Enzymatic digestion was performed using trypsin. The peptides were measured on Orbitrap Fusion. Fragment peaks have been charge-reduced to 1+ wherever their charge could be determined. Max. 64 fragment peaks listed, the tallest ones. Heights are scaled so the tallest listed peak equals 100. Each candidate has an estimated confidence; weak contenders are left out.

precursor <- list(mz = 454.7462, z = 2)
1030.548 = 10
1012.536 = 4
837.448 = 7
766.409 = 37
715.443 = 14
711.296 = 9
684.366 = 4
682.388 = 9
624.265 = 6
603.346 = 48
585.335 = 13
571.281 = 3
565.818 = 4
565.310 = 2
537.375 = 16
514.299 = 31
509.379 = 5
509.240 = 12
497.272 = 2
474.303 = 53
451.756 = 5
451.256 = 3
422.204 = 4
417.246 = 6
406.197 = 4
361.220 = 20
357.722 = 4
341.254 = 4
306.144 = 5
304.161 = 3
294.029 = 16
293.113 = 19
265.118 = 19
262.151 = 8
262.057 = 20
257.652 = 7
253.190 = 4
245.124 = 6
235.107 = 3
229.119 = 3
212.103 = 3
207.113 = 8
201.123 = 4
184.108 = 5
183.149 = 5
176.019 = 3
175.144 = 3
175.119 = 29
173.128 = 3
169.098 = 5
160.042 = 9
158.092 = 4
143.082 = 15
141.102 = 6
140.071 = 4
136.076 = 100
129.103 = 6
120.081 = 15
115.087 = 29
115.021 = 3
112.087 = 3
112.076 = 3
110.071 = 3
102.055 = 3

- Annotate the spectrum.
  * 136.076 = imm(Y)
* 474.303 = y4
* 603.346 = y5
* 766.409 = y6
* 115.087 = a2
* 175.119 = y1
* 361.220 = y3
* 293.113 = YE internal
* 265.118 = YE-28 internal
* 143.082 = b2
* 585.335 = y5-18
* 207.113 = AY-28 internal
* 262.151 = y2
* 837.448 = y7
* 245.124 = y2-17
* 306.144 = b3
* 158.092 = y1-17
* 406.197 = YEL internal
* 235.107 = AY internal
* 112.087 = imm(R-17)
* 102.055 = imm(E)

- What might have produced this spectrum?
  AAYELVSR, high, 99%

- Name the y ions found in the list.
  y1, y2, y3, y4, y5, y6 and y7.

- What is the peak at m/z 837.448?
  m/z 837.448 is identified as y7, representing the last 7 residues (AYELVSR), charge 1+.

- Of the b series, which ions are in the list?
  b2 and b3.

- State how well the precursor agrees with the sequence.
  m/z (calc) = 454.7454; error = +1.7 ppm.